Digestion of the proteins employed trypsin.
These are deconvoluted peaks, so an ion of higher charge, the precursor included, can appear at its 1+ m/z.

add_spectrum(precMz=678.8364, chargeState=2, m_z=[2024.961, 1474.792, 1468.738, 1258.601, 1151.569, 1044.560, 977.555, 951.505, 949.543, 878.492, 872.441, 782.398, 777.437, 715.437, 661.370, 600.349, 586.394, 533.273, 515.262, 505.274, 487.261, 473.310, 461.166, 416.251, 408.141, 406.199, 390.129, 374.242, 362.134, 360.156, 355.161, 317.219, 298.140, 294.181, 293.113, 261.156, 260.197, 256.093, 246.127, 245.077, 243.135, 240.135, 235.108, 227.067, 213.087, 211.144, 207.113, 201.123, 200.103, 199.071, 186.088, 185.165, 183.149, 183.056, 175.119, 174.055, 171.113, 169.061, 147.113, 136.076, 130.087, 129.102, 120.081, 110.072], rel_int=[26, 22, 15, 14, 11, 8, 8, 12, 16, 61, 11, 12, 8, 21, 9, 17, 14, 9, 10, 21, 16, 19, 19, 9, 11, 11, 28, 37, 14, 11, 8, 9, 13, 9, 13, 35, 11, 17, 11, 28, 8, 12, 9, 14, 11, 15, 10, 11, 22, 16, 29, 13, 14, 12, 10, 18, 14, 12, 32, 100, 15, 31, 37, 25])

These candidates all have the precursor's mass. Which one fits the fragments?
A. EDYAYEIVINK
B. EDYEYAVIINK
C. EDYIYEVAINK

Candidate A. Count the b and y ions that match: 10 for A, 7 for B and 6 for C.

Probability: 99%
Peak assignments: y1-18 129.10, y1-17 130.09, imm(Y) 136.08, y1 147.11, b2-18 227.07, b2 245.08, y2 261.16, y3 374.24, b3-18 390.13, internal YEI 406.20, b3 408.14, b4-18 461.17, y4 473.31, y5 586.39, y6 715.44, y7 878.49, y8 949.54